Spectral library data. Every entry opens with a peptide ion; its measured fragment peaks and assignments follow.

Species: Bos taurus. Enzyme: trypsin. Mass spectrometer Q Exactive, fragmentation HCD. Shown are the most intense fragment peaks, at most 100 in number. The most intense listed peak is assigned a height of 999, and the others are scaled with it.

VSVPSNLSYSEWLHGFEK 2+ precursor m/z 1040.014
MZ:147.113 rel:73 assignment:y1
MZ:158.452 rel:74
MZ:204.086 rel:125
MZ:212.303 rel:79
MZ:228.134 rel:116 assignment:internal NL
MZ:268.166 rel:176 assignment:b3-H2O
MZ:299.137 rel:103 assignment:internal PSN
MZ:303.996 rel:343
MZ:346.175 rel:78
MZ:384.224 rel:168
MZ:412.223 rel:164 assignment:internal PSNL
MZ:463.194 rel:93
MZ:464.216 rel:126
MZ:480.241 rel:226 assignment:y4
MZ:484.437 rel:68
MZ:617.305 rel:266 assignment:y5
MZ:623.314 rel:71
MZ:634.318 rel:76
MZ:690.755 rel:154
MZ:706.372 rel:117
MZ:730.392 rel:88 assignment:y6
MZ:793.526 rel:88
MZ:845.394 rel:169
MZ:888.412 rel:109 assignment:y15-H2O²⁺
MZ:897.430 rel:999 assignment:y15²⁺
MZ:903.873 rel:96
MZ:916.478 rel:108 assignment:y7
MZ:917.467 rel:118
MZ:946.969 rel:96 assignment:y16²⁺
MZ:947.472 rel:165 assignment:b9
MZ:1031.500 rel:104 assignment:prec-NH3²⁺
MZ:1132.540 rel:190 assignment:y9
MZ:1211.599 rel:109
MZ:1295.625 rel:95 assignment:y10
MZ:1314.604 rel:116
MZ:1354.618 rel:147
MZ:1355.622 rel:152
MZ:1382.638 rel:360 assignment:y11
MZ:1582.691 rel:139
MZ:1583.728 rel:132
MZ:1609.734 rel:102 assignment:y13
MZ:1793.847 rel:249 assignment:y15
ID confidence: 99%